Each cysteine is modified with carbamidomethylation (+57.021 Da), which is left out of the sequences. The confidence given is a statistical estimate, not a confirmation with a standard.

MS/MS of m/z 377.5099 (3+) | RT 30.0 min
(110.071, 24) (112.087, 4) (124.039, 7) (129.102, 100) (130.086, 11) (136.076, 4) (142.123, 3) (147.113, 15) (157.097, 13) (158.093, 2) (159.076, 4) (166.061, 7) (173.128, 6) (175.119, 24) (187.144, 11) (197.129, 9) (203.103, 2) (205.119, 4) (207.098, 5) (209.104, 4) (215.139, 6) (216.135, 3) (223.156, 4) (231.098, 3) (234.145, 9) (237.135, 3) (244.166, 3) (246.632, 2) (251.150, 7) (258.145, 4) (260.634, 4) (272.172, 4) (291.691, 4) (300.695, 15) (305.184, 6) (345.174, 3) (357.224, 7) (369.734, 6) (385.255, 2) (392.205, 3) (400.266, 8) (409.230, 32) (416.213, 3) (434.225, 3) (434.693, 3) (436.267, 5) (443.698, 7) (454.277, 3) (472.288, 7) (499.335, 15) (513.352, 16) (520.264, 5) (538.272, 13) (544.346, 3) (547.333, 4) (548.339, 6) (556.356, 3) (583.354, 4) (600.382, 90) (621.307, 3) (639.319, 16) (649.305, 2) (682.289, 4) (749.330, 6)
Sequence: MIHGEEEASK - 0.99
Modified residues: none
Calculated mass: 1129.5074 Da
Precursor error: +0.4 ppm
Share of listed intensity explained: 31%
Backbone bonds with an ion: 6 of 9
Precursor neutral mass: 1129.508 Da
Fragment assignments: imm. H at 110.071, y1-H2O+ at 129.102, y1-NH3+ at 130.086, y1+ at 147.113, y4-NH3++ at 209.104, y2-H2O+ at 216.135, y2+ at 234.145, y3+ at 305.184, y4-H2O+ at 416.213, y4+ at 434.225, y8-H2O++ at 434.693, y8++ at 443.698, y7+ at 749.330

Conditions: Peptides were generated by digestion with trypsin. Setup: Orbitrap Exploris 480, HCD.